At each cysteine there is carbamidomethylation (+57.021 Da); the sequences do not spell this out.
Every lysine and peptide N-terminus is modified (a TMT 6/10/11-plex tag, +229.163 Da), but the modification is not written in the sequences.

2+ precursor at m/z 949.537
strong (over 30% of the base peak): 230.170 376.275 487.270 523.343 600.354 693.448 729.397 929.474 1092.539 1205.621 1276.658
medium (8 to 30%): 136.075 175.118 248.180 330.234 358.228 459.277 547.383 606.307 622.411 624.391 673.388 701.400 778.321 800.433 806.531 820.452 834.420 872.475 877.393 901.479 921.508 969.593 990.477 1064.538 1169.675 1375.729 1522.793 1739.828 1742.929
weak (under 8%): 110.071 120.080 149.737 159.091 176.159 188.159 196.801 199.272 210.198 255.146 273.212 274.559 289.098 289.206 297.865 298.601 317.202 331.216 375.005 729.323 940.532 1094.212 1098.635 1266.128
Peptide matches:
#1 QELEAEYLAVFK (prob. 0.99)
Chemical formula: C83[13C]8H142N16[15N]2O25
Calculated mass: 1897.0603 Da
Backbone bonds with an ion: 11 of 11
Organism: Felis catus
Measured neutral mass: 1897.059 Da
Stretches of unproven order: none
Ion assignments:
376.275 → y(1)
523.343 → y(2)
622.411 → y(3)
693.448 → y(4)
806.531 → y(5)
969.593 → y(6)
1098.635 → y(7)
1169.675 → y(8)
358.228 → b(1)
487.270 → b(2)
600.354 → b(3)
729.397 → b(4)
800.433 → b(5)
929.474 → b(6)
1092.539 → b(7)
1205.621 → b(8)
1276.658 → b(9)
1375.729 → b(10)
1522.793 → b(11)
330.234 → a(1)
459.277 → a(2)
701.400 → a(4)
901.479 → a(6)
1064.538 → a(7)
940.532 → parent-18^2+
120.080 → immonium F
136.075 → immonium Y
230.170 → whole tag

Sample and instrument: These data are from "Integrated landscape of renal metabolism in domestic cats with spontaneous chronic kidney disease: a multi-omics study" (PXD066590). The specimen is from Felis catus. The sample: material: kidney cortex. Cleaved with trypsin. The measurements were made on Orbitrap Fusion Lumos.